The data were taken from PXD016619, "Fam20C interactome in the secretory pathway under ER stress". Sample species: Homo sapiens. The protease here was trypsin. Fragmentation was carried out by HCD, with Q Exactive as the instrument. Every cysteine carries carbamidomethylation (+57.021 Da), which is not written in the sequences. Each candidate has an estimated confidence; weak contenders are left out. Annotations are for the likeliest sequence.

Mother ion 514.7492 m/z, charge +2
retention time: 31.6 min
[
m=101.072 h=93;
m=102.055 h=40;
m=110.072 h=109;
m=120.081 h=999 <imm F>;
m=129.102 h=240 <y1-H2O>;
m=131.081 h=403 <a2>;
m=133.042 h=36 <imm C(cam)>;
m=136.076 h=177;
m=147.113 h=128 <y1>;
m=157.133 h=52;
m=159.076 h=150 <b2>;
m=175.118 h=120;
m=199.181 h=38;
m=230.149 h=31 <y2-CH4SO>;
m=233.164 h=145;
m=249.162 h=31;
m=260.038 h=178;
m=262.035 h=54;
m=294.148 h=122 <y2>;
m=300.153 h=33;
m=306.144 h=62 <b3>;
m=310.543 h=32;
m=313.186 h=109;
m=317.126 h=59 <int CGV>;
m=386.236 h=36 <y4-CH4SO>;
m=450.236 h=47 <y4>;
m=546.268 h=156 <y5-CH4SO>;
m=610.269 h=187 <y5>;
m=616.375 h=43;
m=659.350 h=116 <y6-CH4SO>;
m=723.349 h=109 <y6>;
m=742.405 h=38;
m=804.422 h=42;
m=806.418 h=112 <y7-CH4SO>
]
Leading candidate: SAFLCGVM[Oxidation]K, probability 0.99
Modifications: oxidation on M8
Error: +0.8 ppm
Share of listed intensity explained: 69%
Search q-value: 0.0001
Precursor neutral mass: 1027.484 Da
Order not fixed by the main ion series: S1-A2, G6-V7